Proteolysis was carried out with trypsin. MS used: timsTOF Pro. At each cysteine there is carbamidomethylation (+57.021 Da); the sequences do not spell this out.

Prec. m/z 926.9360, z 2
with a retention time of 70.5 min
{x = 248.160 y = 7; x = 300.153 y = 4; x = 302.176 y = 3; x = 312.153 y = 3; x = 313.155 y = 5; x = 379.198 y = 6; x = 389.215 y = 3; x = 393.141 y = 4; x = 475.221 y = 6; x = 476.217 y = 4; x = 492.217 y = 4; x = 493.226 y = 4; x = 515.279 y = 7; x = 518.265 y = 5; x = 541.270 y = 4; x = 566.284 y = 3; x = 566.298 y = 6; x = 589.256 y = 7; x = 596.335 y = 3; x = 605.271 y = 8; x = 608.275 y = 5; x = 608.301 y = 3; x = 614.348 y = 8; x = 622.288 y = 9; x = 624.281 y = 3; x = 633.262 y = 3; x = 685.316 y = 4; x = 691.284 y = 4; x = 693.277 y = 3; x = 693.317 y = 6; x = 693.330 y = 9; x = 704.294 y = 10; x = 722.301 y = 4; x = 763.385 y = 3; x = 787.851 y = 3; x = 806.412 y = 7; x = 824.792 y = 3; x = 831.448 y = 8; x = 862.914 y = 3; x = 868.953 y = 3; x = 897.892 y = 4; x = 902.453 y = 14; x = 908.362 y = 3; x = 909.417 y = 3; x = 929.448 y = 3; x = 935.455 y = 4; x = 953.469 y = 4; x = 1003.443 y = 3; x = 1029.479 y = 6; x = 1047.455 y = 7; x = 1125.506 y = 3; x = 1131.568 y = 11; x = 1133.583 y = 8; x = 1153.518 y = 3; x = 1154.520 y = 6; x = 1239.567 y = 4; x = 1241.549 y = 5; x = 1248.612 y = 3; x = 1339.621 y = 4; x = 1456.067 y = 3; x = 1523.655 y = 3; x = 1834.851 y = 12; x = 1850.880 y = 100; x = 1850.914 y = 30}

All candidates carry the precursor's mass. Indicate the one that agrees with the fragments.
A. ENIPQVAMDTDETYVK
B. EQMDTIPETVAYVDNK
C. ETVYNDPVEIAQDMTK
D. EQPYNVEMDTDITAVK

Candidate C, ETVYNDPVEIAQDMTK.

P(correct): 99%
Assigned peaks: {"y2": 248.160, "a3": 302.176, "b3-H2O": 312.153, "y3": 379.198, "internal-YND": 393.141, "b4-H2O": 475.221, "y4-H2O": 476.217, "b4": 493.226, "y10 2+": 566.284, "b5-H2O": 589.256, "y5-NH3": 605.271, "y5": 622.288, "y6": 693.317, "b6-H2O": 704.294, "b6": 722.301, "y7": 806.412, "y8": 935.455, "b9": 1047.455, "y10": 1131.568}